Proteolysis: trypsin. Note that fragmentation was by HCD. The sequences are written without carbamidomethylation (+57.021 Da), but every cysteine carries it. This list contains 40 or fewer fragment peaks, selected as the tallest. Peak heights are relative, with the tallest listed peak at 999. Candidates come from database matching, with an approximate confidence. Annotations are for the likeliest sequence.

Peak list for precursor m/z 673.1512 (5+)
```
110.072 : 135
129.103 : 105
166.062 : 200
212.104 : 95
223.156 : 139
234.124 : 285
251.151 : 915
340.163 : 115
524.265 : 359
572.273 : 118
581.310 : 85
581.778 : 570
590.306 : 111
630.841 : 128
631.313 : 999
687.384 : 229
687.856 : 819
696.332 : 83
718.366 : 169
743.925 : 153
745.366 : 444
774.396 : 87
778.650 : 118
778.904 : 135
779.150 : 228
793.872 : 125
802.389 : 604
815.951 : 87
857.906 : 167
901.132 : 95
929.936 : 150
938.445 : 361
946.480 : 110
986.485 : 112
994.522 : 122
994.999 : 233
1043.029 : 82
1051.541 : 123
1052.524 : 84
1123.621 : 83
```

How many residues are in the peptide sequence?
A total of 30 residues.

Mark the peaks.
524.265 [y8^2], 581.778 [y9^2 +D], 631.313 [y10^2 +V], 687.856 [y11^2 +L], 745.366 [y12^2 +D], 802.389 [y13^2 +N], 938.445 [y16^2 +GSQ], 994.999 [y17^2 +I], 1051.541 [y18^2 +L], 251.151 [b2 +LH], 590.306 [b5 +PNQ], 718.366 [b7 +AG], 946.480 [b9 +LD], 581.310 [b11^2 +SK], 630.841 [b12^2 +V], 687.384 [b13^2 +L], 743.925 [b14^2 +I], 815.951 [b16^2 +GS], 994.522 [b19^2 +QND], 901.132 [b25^3], 793.872 [y13-NH3^2], 857.906 [y14-NH3^2], 929.936 [y16-NH3^2], 986.485 [y17-NH3^2], 1043.029 [y18-NH3^2], 223.156 [a2], 212.104 [internal PN], 340.163 [internal PNQ], 110.072 [imm. H]

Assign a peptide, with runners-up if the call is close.
LHPNQAGLDSKVLIGSQNDLVDEEKERSNR (confident)